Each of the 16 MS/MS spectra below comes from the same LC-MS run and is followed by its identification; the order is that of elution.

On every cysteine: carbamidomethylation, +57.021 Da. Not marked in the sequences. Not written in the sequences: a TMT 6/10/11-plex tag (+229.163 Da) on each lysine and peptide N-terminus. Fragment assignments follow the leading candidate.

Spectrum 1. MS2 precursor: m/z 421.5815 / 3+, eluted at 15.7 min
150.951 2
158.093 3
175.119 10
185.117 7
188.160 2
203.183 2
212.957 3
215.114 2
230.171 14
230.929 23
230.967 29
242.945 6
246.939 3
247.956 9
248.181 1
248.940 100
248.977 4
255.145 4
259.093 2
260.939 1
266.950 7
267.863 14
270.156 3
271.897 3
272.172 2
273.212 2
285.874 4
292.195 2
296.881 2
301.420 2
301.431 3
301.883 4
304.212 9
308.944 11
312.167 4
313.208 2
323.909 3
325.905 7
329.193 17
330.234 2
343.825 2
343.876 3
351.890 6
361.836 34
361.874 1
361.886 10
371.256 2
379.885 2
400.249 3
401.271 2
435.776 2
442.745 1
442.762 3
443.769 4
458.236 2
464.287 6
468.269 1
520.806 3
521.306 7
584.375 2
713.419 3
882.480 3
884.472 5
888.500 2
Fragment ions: 175.119 y_1 | 272.172 y_2 | 329.193 y_3 | 458.236 y_4 | 443.769 y_6^2+ | 158.093 y_1-NH3 | 255.145 y_2-NH3 | 312.167 y_3-NH3 | 400.249 precursor-CH4SO^3+ | 230.171 tag ion
Likeliest peptide: M[Oxidation]AKEGPR
Confidence: very likely
Formula: C48[13C]8H97N13[15N]2O15S
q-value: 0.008
Protein: Myelin-associated oligodendrocyte basic protein (Mobp, Q9D2P8)
Species: Mus musculus
Residues whose order the peaks leave open: A2-K3

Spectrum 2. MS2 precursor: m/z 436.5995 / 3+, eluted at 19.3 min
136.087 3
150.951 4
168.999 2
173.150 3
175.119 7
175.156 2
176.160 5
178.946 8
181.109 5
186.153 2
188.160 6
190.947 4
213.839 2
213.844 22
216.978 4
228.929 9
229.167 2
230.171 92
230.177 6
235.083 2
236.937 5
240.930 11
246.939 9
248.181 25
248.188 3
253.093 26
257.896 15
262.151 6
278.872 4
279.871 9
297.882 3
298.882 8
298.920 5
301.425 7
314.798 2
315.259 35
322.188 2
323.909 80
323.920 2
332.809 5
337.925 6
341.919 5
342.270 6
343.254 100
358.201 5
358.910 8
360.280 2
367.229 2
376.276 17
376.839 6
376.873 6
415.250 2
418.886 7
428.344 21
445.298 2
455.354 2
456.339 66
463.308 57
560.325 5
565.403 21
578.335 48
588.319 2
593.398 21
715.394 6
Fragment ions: 376.276 y_1 | 463.308 y_2 | 578.335 y_3 | 715.394 y_4 | 358.201 y_4^2+ | 343.254 b_1 | 456.339 b_2 | 593.398 b_3 | 445.298 y_2-H2O | 560.325 y_3-H2O | 315.259 a_1 | 428.344 a_2 | 565.403 a_3 | 253.093 int(HD) | 230.171 tag ion
Likeliest peptide: LIHHDSK
Confidence: near certain
Formula: C53[13C]8H100N14[15N]2O15
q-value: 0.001
Protein: Gamma-aminobutyric acid type B receptor subunit 1 (Gabbr1, Q9WV18)
Species: Mus musculus
Residues whose order the peaks leave open: none

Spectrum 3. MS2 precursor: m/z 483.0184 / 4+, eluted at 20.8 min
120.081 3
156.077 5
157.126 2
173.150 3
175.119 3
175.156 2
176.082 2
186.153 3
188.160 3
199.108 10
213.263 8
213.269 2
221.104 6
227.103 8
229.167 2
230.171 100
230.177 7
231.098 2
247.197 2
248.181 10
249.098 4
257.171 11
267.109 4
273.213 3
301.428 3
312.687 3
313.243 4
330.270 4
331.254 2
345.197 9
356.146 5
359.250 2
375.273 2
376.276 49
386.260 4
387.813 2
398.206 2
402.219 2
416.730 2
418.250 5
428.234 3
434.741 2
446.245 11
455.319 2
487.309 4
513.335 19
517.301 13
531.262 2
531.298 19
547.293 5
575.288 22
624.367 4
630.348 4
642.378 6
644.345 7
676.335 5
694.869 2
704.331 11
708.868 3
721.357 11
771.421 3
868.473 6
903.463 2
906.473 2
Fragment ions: 376.276 y_1 | 513.335 y_2 | 257.171 y_2^2+ | 642.378 y_3 | 771.421 y_4 | 868.473 y_5 | 434.741 y_5^2+ | 345.197 b_1 | 446.245 b_2 | 575.288 b_3 | 704.331 b_4 | 531.298 b_5^2+ | 644.345 b_7^2+ | 708.868 b_8^2+ | 359.250 y_1-NH3 | 624.367 y_3-H2O | 312.687 y_3-H2O^2+ | 428.234 b_2-H2O | 418.250 a_2 | 547.293 a_3 | 676.335 a_4 | 199.108 int(PE-CO) | 227.103 int(PE) | 231.098 int(TE) | 249.098 int(EH-H2O) | 267.109 int(EH) | 356.146 int(PEE) | 455.319 int(KP) | 487.309 int(EK) | 230.171 tag ion
Likeliest peptide: DTEEKPEEHK
Confidence: near certain
Formula: C75[13C]12H140N17[15N]3O28
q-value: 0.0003
Protein: Centriole, cilia and spindle-associated protein (Ccsap, Q8QZT2)
Species: Mus musculus
Residues whose order the peaks leave open: none

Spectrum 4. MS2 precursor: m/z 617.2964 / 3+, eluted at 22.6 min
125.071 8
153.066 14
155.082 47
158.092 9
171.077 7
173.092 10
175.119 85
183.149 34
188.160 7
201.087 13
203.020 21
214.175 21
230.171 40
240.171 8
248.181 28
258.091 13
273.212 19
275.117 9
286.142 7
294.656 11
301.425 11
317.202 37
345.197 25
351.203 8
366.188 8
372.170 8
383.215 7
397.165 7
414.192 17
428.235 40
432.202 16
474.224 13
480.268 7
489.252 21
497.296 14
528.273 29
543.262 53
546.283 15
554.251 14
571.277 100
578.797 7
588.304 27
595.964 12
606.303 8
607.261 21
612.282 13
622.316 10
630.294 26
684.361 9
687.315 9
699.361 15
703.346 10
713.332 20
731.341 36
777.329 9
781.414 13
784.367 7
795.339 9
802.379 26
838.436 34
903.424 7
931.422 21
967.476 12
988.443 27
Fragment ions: 175.119 y_1 | 588.304 y_4 | 294.656 y_4^2+ | 428.235 y_7^2+ | 528.273 y_9^2+ | 578.797 y_10^2+ | 622.316 y_11^2+ | 345.197 b_1 | 607.261 b_3 | 795.339 b_5 | 158.092 y_1-NH3 | 571.277 y_4-NH3 | 286.142 y_4-NH3^2+ | 684.361 y_5-NH3 | 781.414 y_6-NH3 | 838.436 y_7-NH3 | 967.476 y_8-NH3 | 474.224 b_2-H2O | 543.262 b_3-CH4SO | 630.294 b_4-CH4SO | 731.341 b_5-CH4SO | 777.329 b_5-H2O | 802.379 b_6-CH4SO | 931.422 b_7-CH4SO | 988.443 b_8-CH4SO | 317.202 a_1 | 595.964 precursor-CH4SO^3+ | 155.082 int(GP) | 173.092 int(TA) | 201.087 int(AE) | 258.091 int(PC) | 414.192 int(PCR) | 230.171 tag ion
Likeliest peptide: DM[Oxidation]DSTAEGPIPCRR
Confidence: near certain
Formula: C71[13C]4H125N22[15N]O27S2
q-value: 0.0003
Protein: Disks large-associated protein 4 (Dlgap4, B1AZP2)
Species: Mus musculus
Residues whose order the peaks leave open: M2-D3, A6-E7, G8-I10, P11-R13

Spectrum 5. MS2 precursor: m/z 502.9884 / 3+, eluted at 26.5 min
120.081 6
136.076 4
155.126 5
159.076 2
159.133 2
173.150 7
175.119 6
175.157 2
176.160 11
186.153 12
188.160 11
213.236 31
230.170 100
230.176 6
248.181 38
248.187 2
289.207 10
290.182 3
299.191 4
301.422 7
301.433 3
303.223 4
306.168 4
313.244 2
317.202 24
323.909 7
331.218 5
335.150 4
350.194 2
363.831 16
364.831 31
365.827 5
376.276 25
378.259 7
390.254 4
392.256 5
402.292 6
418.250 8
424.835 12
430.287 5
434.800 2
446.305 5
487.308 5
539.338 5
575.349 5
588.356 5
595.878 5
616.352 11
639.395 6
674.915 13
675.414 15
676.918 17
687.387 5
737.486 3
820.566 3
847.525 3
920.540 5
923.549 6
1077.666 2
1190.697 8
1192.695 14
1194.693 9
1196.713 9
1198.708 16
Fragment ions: 376.276 y_1 | 820.566 y_3 | 446.305 y_4^2+ | 1077.666 y_6 | 539.338 y_6^2+ | 595.878 y_7^2+ | 317.202 b_1 | 430.287 b_2 | 487.308 b_3 | 616.352 b_4 | 687.387 b_5 | 289.207 a_1 | 402.292 a_2 | 588.356 a_4 | 230.170 tag ion
Likeliest peptide: SIGEASKK
Confidence: near certain
Formula: C58[13C]12H122N13[15N]3O19
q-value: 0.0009
Protein: Talin-2 (Tln2, Q71LX4)
Species: Mus musculus
Residues whose order the peaks leave open: S6-K7

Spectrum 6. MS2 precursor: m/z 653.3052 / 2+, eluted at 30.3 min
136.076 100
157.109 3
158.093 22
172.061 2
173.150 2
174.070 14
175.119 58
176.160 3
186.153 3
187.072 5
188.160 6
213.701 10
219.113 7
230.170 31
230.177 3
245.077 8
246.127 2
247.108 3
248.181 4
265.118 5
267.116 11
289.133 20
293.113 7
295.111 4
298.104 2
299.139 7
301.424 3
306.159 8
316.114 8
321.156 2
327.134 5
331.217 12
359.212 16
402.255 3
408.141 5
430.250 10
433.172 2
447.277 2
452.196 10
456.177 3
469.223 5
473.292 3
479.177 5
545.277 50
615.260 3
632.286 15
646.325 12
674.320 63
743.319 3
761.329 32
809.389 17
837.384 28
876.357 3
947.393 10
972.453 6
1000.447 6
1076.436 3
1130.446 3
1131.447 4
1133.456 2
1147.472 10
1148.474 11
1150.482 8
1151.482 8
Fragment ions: 175.119 y_1 | 306.159 y_2 | 469.223 y_3 | 632.286 y_4 | 761.329 y_5 | 876.357 y_6 | 947.393 y_7 | 359.212 b_1 | 430.250 b_2 | 545.277 b_3 | 674.320 b_4 | 837.384 b_5 | 1000.447 b_6 | 157.109 y_1-H2O | 158.093 y_1-NH3 | 289.133 y_2-NH3 | 452.196 y_3-NH3 | 615.260 y_4-NH3 | 743.319 y_5-H2O | 331.217 a_1 | 402.255 a_2 | 646.325 a_4 | 809.389 a_5 | 972.453 a_6 | 187.072 int(AD) | 245.077 int(DE) | 265.118 int(EY-CO) | 267.116 int(YM-CO) | 293.113 int(EY) | 295.111 int(YM) | 298.104 int(ADE-H2O) | 299.139 int(YY-CO) | 316.114 int(ADE) | 327.134 int(YY) | 408.141 int(DEY) | 456.177 int(EYY) | 479.177 int(ADEY) | 136.076 imm Y | 230.170 tag ion
Likeliest peptide: EADEYYMR
Confidence: near certain
Formula: C54[13C]4H85N12[15N]O19S
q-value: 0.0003
Protein: Protein shisa-6 (Shisa6, Q3UH99)
Species: Mus musculus
Residues whose order the peaks leave open: none

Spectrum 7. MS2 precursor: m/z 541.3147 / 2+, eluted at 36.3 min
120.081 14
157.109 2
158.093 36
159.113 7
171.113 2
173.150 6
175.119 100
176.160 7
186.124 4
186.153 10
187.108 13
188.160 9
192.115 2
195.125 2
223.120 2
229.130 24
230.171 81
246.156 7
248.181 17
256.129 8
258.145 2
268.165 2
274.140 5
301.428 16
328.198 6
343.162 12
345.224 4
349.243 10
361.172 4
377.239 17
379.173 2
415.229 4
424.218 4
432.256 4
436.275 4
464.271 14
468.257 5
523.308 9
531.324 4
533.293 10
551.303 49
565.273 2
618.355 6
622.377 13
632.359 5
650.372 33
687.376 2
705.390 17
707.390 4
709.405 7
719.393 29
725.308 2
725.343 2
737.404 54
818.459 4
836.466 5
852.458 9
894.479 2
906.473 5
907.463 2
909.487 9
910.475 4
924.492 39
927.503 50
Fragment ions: 175.119 y_1 | 246.156 y_2 | 345.224 y_3 | 432.256 y_4 | 531.324 y_5 | 618.355 y_6 | 705.390 y_7 | 377.239 b_1 | 464.271 b_2 | 551.303 b_3 | 650.372 b_4 | 737.404 b_5 | 836.466 b_6 | 157.109 y_1-H2O | 158.093 y_1-NH3 | 229.130 y_2-NH3 | 328.198 y_3-NH3 | 415.229 y_4-NH3 | 687.376 y_7-H2O | 533.293 b_3-H2O | 632.359 b_4-H2O | 719.393 b_5-H2O | 818.459 b_6-H2O | 349.243 a_1 | 436.275 a_2 | 523.308 a_3 | 622.377 a_4 | 709.405 a_5 | 159.113 int(SV-CO) | 171.113 int(VA) | 187.108 int(SV) | 256.129 int(SSV-H2O) | 258.145 int(SVA) | 274.140 int(SSV) | 361.172 int(SSVS) | 120.081 imm F | 230.171 tag ion
Likeliest peptide: FSSVSVAR
Confidence: near certain
Formula: C45[13C]4H81N12[15N]O14
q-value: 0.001
Protein: Keratin, type II cytoskeletal 75 (Krt75, Q8BGZ7)
Species: Mus musculus
Residues whose order the peaks leave open: none

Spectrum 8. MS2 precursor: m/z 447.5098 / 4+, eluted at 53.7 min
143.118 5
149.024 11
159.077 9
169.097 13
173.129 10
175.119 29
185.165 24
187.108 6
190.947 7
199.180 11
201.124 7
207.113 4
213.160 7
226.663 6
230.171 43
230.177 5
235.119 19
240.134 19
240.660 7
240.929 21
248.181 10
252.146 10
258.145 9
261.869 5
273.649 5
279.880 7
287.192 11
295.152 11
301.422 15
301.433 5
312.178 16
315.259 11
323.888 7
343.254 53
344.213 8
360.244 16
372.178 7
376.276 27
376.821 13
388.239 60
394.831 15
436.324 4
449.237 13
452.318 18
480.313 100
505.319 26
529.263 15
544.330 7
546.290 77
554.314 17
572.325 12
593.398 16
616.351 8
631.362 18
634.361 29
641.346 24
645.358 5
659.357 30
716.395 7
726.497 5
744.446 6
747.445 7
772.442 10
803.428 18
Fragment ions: 175.119 y_1 | 312.178 y_2 | 449.237 y_3 | 546.290 y_4 | 273.649 y_4^2+ | 645.358 y_5 | 716.395 y_6 | 803.428 y_7 | 287.192 b_1 | 388.239 b_2 | 572.325 b_4 | 659.357 b_5 | 772.442 b_6 | 295.152 y_2-NH3 | 529.263 y_4-NH3 | 554.314 b_4-H2O | 641.346 b_5-H2O | 360.244 a_2 | 544.330 a_4 | 631.362 a_5 | 744.446 a_6 | 240.134 int(VSA-H2O) | 258.145 int(VSA) | 372.178 int(PHH) | 230.171 tag ion
Likeliest peptide: GTPSSLLVSAVPHHR
Confidence: near certain
Formula: C76[13C]4H132N23[15N]O22
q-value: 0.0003
Protein: Myotubularin-related protein 5 (Sbf1, Q6ZPE2)
Species: Mus musculus
Residues whose order the peaks leave open: P3-S4, L7-V8

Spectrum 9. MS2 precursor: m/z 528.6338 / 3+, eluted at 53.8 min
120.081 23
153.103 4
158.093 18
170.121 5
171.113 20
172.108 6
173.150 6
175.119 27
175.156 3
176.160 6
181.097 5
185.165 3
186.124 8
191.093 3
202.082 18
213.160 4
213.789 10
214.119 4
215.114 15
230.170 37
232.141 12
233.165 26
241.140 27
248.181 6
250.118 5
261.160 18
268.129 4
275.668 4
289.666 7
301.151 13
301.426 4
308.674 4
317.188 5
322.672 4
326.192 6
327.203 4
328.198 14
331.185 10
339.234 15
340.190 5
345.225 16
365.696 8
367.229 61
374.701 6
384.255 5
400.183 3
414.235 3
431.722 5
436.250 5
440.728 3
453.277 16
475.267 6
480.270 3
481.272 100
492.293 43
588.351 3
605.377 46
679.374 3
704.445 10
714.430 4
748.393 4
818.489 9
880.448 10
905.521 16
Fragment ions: 175.119 y_1 | 232.141 y_2 | 345.225 y_3 | 492.293 y_4 | 605.377 y_5 | 704.445 y_6 | 818.489 y_7 | 905.521 y_8 | 367.229 b_1 | 481.272 b_2 | 241.140 b_2^2+ | 289.666 b_3^2+ | 679.374 b_4 | 340.190 b_4^2+ | 880.448 b_6 | 440.728 b_6^2+ | 158.093 y_1-NH3 | 215.114 y_2-NH3 | 328.198 y_3-NH3 | 475.267 y_4-NH3 | 588.351 y_5-NH3 | 331.185 b_4-H2O^2+ | 748.393 b_5-H2O | 374.701 b_5-H2O^2+ | 431.722 b_6-H2O^2+ | 339.234 a_1 | 453.277 a_2 | 171.113 int(LG) | 185.165 int(VL-CO) | 186.124 int(NV-CO) | 202.082 int(SN) | 213.160 int(VL) | 214.119 int(NV) | 233.165 int(LF-CO) | 261.160 int(LF) | 301.151 int(SNV) | 327.203 int(NVL) | 400.183 int(NPTS) | 414.235 int(SNVL) | 120.081 imm F | 230.170 tag ion
Likeliest peptide: HNPTSNVLFLGR
Confidence: near certain
Formula: C68[13C]4H115N20[15N]O19
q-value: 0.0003
Protein: Leukocyte elastase inhibitor A (Serpinb1a, Q9D154)
Species: Mus musculus
Residues whose order the peaks leave open: none

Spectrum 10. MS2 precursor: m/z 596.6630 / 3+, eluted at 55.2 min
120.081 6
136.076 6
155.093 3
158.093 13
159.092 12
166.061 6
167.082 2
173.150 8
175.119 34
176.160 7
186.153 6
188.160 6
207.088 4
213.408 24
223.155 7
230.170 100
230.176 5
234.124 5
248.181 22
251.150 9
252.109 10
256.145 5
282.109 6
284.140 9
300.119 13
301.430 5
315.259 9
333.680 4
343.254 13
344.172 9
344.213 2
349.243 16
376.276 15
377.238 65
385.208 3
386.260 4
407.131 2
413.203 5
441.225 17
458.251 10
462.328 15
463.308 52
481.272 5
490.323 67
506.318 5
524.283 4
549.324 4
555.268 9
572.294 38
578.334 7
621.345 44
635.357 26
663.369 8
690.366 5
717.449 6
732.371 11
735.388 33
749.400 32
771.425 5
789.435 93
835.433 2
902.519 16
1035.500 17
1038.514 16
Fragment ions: 376.276 y_1 | 463.308 y_2 | 578.334 y_3 | 635.357 y_4 | 749.400 y_5 | 377.238 b_1 | 490.323 b_2 | 789.435 b_5 | 902.519 b_6 | 223.155 y_2-H2O^2+ | 732.371 y_5-NH3 | 771.425 b_5-H2O | 349.243 a_1 | 462.328 a_2 | 251.150 int(LH) | 252.109 int(HN) | 282.109 int(PSD-H2O) | 300.119 int(PSD) | 413.203 int(LPSD) | 120.081 imm F | 230.170 tag ion
Likeliest peptide: FLPSDLHNGDSK
Confidence: near certain
Formula: C74[13C]8H128N18[15N]2O24
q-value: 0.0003
Protein: Sulfotransferase 4A1 (Sult4a1, P63046)
Species: Mus musculus
Residues whose order the peaks leave open: P3-D5

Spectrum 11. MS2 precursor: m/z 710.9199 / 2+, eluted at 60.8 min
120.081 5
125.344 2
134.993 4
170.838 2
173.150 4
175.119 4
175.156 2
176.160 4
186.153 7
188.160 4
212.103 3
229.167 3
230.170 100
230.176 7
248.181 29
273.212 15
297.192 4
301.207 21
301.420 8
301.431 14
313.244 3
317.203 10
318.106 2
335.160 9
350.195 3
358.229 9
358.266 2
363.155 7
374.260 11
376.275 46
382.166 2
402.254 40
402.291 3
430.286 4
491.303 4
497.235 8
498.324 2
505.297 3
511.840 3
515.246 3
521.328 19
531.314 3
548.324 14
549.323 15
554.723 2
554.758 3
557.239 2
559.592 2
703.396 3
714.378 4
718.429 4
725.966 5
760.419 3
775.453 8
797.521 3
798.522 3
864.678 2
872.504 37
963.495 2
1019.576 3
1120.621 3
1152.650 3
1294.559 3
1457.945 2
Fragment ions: 376.275 y_1 | 491.303 y_2 | 548.324 y_3 | 718.429 y_5 | 775.453 y_6 | 872.504 y_7 | 1019.576 y_8 | 1120.621 y_9 | 301.207 b_1 | 402.254 b_2 | 549.323 b_3 | 703.396 b_5 | 760.419 b_6 | 358.266 y_1-H2O | 531.314 b_3-H2O | 273.212 a_1 | 374.260 a_2 | 521.328 a_3 | 212.103 int(PGG) | 497.235 int(PGGLGD) | 120.081 imm F | 230.170 tag ion
Likeliest peptide: ATFPGGLGDK
Confidence: very likely
Formula: C59[13C]8H107N13[15N]2O18
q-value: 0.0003
Protein: Transient receptor potential cation channel subfamily M member 3 (Trpm3, J9SQF3)
Species: Mus musculus
Residues whose order the peaks leave open: none

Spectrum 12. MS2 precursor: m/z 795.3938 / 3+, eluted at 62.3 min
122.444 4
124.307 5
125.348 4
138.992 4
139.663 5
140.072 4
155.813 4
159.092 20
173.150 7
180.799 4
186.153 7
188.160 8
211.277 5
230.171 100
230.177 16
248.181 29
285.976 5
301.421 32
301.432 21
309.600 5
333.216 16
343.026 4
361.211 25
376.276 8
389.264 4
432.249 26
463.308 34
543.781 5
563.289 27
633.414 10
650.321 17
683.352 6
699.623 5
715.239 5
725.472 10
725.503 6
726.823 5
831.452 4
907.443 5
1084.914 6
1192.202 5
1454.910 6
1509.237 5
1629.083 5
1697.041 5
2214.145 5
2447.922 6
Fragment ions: 376.276 y_1 | 463.308 y_2 | 633.414 y_4 | 361.211 b_1 | 432.249 b_2 | 563.289 b_3 | 650.321 b_4 | 333.216 a_1 | 159.092 imm W | 230.171 tag ion
Likeliest peptide: MAMSPASDDRCWNGISK
Confidence: very likely
Formula: C94[13C]8H164N26[15N]2O31S3
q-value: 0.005
Protein: Glypican-1 (Gpc1, Q9QZF2)
Species: Mus musculus
Residues whose order the peaks leave open: P5-N13, G14-I15

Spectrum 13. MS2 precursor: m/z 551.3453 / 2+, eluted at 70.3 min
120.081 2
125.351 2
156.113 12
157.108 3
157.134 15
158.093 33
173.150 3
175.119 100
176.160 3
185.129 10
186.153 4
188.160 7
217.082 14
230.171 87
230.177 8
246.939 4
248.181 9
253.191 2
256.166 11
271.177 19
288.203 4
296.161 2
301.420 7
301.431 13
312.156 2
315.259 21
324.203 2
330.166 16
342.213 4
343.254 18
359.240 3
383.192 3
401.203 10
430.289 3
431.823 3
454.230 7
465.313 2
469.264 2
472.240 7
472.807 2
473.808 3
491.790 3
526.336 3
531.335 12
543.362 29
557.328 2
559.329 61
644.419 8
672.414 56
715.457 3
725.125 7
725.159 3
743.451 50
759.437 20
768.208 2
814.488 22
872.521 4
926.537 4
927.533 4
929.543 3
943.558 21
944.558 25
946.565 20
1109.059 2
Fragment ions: 175.119 y_1 | 288.203 y_2 | 359.240 y_3 | 543.362 y_5 | 759.437 y_7 | 343.254 b_1 | 430.289 b_2 | 559.329 b_3 | 672.414 b_4 | 743.451 b_5 | 814.488 b_6 | 157.108 y_1-H2O | 158.093 y_1-NH3 | 271.177 y_2-NH3 | 342.213 y_3-NH3 | 526.336 y_5-NH3 | 315.259 a_1 | 531.335 a_3 | 644.419 a_4 | 715.457 a_5 | 157.134 int(LA-CO) | 185.129 int(LA) | 217.082 int(SE) | 256.166 int(LAA) | 312.156 int(SEL-H2O) | 330.166 int(SEL) | 401.203 int(SELA) | 230.171 tag ion
Likeliest peptide: ISELAALR
Confidence: near certain
Formula: C46[13C]4H89N12[15N]O14
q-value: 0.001
Protein: Adenomatous polyposis coli protein 2 (Apc2, Q9Z1K7)
Species: Mus musculus
Residues whose order the peaks leave open: none

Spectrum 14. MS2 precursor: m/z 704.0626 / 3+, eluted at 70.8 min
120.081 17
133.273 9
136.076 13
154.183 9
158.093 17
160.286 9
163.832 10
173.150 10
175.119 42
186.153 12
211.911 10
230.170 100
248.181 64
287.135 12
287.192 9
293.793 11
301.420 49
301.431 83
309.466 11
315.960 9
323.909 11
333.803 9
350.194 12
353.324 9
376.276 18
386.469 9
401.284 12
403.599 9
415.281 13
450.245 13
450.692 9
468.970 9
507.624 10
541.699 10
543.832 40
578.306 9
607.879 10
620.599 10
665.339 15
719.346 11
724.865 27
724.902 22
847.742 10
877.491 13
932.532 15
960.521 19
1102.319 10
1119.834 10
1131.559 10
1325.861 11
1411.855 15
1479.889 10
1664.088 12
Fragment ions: 175.119 y_1 | 450.245 y_4 | 578.306 y_5 | 665.339 y_6 | 877.491 y_8 | 415.281 b_3^2+ | 543.832 b_5^2+ | 158.093 y_1-NH3 | 120.081 imm F | 230.170 tag ion
Likeliest peptide: KLEQEM[Oxidation]VLSQAFGR
Confidence: near certain
Formula: C87[13C]8H158N22[15N]2O27S
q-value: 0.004
Protein: Diacylglycerol lipase-alpha (Dagla, Q6WQJ1)
Species: Mus musculus
Residues whose order the peaks leave open: K1-E3, Q4-E5, V7-L8, A11-G13

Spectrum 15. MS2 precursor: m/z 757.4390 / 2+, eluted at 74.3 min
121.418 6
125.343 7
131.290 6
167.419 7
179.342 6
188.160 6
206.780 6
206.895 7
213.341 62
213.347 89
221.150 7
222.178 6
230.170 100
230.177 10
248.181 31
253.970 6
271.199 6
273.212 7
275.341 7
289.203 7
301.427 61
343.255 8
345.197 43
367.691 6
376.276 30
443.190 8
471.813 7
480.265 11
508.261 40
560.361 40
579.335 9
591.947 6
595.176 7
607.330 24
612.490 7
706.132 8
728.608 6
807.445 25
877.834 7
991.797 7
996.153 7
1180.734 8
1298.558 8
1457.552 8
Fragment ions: 376.276 y_1 | 560.361 y_3 | 345.197 b_1 | 508.261 b_2 | 607.330 b_3 | 807.445 b_5 | 480.265 a_2 | 579.335 a_3 | 230.170 tag ion
Likeliest peptide: DYVVTFPSK
Confidence: near certain
Formula: C66[13C]8H114N12[15N]2O19
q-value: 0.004
Protein: DIS3-like exonuclease 1 (Dis3l, Q8C0S1)
Species: Mus musculus
Residues whose order the peaks leave open: V4-T5, P7-S8

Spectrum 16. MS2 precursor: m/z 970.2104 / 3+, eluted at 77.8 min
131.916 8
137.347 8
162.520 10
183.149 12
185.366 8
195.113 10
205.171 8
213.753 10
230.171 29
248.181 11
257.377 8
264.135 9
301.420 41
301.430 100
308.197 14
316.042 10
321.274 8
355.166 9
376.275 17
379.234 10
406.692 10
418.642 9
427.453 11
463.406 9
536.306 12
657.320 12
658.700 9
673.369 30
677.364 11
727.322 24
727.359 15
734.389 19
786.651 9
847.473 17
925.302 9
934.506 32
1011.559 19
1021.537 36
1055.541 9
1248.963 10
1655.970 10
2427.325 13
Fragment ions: 376.275 y_1 | 536.306 y_2 | 673.369 y_3 | 1011.559 y_6 | 677.364 b_5 | 734.389 b_6 | 847.473 b_7 | 934.506 b_8 | 1021.537 b_9 | 308.197 int(PPL) | 379.234 int(PPLA) | 230.171 tag ion
Likeliest peptide: TTSGTGLSSPPLAAQTVVPLQHCK
Confidence: very likely
Formula: C121[13C]8H216N32[15N]2O39S
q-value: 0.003
Protein: Transmembrane protein 39B (Tmem39b, Q810L4)
Species: Mus musculus
Residues whose order the peaks leave open: T1-T5, P10-V18, P19-Q21

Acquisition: Species sampled: Mus musculus. Recorded for this sample: run type: fraction series; material: hippocampus; time: 12 months of age; extract: RIPA-insoluble fraction (8 M urea, 2% SDS); tmt mix: wild type and N40K transgenic; fraction: 15. The proteins were cleaved with trypsin. Recorded with HCD fragmentation (instrument: Q Exactive HF).